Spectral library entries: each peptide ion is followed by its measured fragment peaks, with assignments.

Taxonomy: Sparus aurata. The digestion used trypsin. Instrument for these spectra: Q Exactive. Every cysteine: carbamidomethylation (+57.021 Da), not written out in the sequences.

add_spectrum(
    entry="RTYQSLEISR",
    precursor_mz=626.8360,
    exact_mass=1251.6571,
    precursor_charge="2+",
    ms2=[(89.071, 23), (101.071, 9, "immonium Q"), (102.055, 11, "immonium E"), (110.071, 12), (112.087, 16, "immonium R-NH3"), (129.102, 15), (136.075, 21, "immonium Y"), (147.112, 9), (157.097, 11), (157.108, 13, "y1-H2O"), (158.092, 14, "y1-NH3"), (175.118, 52, "y1"), (183.076, 20), (185.091, 13), (185.164, 15), (200.102, 43), (245.123, 20, "y2-NH3"), (253.092, 14), (262.150, 21, "y2"), (272.123, 31), (353.180, 9), (371.190, 16), (375.233, 20, "y3"), (430.227, 10), (447.229, 9), (518.266, 21), (604.820, 10), (609.316, 10), (617.829, 33, "parent-H2O²⁺"), (618.322, 100, "parent-NH3²⁺"), (631.350, 13), (717.360, 26), (759.407, 12), (878.432, 34, "b7"), (880.423, 26), (888.449, 10), (995.509, 9, "y8"), (1051.508, 16), (1052.505, 21), (1096.560, 16, "y9")]
)
Posterior probability: 99%